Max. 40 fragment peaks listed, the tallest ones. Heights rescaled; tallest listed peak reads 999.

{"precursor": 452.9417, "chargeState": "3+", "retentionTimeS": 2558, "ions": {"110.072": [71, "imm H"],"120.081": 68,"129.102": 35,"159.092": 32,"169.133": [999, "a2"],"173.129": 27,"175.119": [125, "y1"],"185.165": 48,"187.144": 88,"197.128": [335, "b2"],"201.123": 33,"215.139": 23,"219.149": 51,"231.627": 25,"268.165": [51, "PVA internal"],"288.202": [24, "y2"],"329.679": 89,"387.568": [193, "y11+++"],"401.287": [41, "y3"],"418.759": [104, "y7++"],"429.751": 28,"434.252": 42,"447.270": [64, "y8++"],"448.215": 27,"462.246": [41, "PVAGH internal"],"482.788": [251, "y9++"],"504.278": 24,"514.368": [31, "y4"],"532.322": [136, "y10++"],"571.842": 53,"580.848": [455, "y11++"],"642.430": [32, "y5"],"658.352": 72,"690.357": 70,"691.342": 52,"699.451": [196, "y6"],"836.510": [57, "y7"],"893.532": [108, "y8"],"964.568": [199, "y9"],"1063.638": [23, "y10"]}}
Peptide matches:
1. PVPVAGHGQILIR	0.99
Calculated monoisotopic mass: 1355.8038 Da
Mass error: -0.4 ppm
Backbone bonds with an ion: 11 of 12
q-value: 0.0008
Protein match: Alcohol dehydrogenase, zinc-binding domain protein (Pden_2269, A1B4B7)
Residues: 21-33
Neutral mass: 1355.803 Da

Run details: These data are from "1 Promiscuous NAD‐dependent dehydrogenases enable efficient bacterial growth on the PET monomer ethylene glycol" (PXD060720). The biological source of the sample is Paracoccus denitrificans SD1. The study asks which enzymes let Paracoccus denitrificans grow on the PET monomer ethylene glycol. Label-free whole-cell proteomics compared cells grown on ethylene glycol with cells grown on glyoxylate, and also profiled laboratory-evolved strains grown on ethylene glycol. The peptides result from digestion with trypsin. Setup: Orbitrap Exploris 480, HCD.